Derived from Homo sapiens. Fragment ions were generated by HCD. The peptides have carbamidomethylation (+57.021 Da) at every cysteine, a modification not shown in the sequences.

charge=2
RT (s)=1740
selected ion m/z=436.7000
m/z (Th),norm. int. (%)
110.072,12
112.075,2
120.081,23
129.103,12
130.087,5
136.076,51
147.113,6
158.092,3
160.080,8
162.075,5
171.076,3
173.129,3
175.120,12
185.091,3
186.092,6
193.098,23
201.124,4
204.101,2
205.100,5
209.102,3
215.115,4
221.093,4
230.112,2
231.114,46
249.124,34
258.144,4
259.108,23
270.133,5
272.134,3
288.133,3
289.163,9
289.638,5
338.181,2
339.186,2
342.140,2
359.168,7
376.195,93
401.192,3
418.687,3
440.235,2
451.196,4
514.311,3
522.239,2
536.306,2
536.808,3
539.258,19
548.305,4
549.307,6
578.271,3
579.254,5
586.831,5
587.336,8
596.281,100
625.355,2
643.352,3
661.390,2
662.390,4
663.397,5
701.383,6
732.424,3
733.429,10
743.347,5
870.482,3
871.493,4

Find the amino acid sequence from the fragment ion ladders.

The uncharged mass of the precursor at m/z 436.7000 (2+) is 871.385 Da.

y ladder (C-terminus first), start = water + proton (19.018):
y1 175.120: +156.102 = R
y2 289.163: +114.043 = N
y3 376.195: +87.032 = S
y4 539.258: +163.063 = Y
y5 596.281: +57.023 = G
y6 743.347: +147.066 = F
Whole peptide (MH+) minus the last y ion: 129.05 = E

Calculated mass 871.382 Da; matched peptide EFGYSNR.

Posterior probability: 0.99
Peak identities: 120.081 -> Imm-F; 136.076 -> Imm-Y; 158.092 -> y1-NH3; 175.120 -> y1; 193.098 -> internal-GY-CO; 221.093 -> internal-GY; 249.124 -> a2; 259.108 -> b2-H2O; 270.133 -> y4^2+; 272.134 -> y2-NH3; 289.163 -> y2; 289.638 -> y5-H2O^2+; 359.168 -> y3-NH3; 376.195 -> y3; 539.258 -> y4; 578.271 -> y5-H2O; 579.254 -> y5-NH3; 596.281 -> y5; 743.347 -> y6